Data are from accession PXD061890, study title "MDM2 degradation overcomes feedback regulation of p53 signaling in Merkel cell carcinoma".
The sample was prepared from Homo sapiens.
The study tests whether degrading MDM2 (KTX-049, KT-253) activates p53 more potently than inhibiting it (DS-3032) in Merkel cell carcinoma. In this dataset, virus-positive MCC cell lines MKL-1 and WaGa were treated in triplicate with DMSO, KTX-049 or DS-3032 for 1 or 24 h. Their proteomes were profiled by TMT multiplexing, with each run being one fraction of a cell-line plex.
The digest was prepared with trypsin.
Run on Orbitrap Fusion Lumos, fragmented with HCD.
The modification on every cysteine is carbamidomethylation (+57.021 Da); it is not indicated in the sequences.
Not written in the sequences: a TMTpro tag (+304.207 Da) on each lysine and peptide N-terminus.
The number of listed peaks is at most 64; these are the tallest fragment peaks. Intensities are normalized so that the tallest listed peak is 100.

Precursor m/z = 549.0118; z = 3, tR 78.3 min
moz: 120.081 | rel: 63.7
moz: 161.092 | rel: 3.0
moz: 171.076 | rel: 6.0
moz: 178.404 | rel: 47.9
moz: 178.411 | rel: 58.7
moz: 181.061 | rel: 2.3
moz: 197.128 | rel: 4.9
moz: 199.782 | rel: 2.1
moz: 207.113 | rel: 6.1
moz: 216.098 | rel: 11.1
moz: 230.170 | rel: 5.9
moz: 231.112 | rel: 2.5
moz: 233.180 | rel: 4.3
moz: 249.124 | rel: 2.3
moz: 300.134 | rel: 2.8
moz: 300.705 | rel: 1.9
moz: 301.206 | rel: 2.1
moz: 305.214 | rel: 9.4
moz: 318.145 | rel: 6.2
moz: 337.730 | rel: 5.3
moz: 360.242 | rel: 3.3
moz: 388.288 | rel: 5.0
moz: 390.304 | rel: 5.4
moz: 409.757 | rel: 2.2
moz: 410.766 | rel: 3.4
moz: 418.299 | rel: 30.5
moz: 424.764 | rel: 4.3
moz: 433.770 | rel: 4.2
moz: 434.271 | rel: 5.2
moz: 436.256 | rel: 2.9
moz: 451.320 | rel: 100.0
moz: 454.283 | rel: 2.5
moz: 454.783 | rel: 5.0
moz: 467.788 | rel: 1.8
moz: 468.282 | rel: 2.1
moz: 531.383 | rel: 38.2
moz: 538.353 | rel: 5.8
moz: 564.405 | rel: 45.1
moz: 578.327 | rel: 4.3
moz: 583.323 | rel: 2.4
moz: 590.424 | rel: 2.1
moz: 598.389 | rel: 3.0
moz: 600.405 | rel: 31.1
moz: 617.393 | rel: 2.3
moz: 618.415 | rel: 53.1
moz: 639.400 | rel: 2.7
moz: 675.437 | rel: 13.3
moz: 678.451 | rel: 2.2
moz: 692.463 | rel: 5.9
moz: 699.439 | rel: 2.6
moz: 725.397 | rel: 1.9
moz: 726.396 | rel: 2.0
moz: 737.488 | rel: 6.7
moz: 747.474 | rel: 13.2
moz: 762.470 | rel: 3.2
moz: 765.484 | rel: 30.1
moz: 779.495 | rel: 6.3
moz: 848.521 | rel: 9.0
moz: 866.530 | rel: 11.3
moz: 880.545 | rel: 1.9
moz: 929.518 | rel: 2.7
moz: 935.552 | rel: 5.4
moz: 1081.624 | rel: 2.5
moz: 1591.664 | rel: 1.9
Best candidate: LLSFTSQLK - 99%
Modified residues: only the fixed ones | Formula: C64[13C]14H131N13[15N]4O20 | Calculated monoisotopic mass: 1644.0107 Da | Precursor mass error: +1.7 ppm | Cleavages seen: 8 of 8 | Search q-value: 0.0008 | Source protein: Solute carrier family 12 member 7 (SLC12A7, Q9Y666) | Residues: 711-719 | Measured neutral mass: 1644.014 Da | Order not fixed by the main ion series: none
Annotated peaks: 120.081 imm(F); 216.098 int. SQ; 231.112 int. FT-18; 249.124 int. FT; 305.214 intact tag; 390.304 a1; 418.299 b1; 451.320 y1; 531.383 b2; 564.405 y2; 590.424 a3; 600.405 b3-18; 618.415 b3; 675.437 y3-17; 692.463 y3; 737.488 a4; 747.474 b4-18; 762.470 y4-17; 765.484 b4; 779.495 y4; 848.521 b5-18; 866.530 b5; 880.545 y5; 935.552 b6-18; 1081.624 b7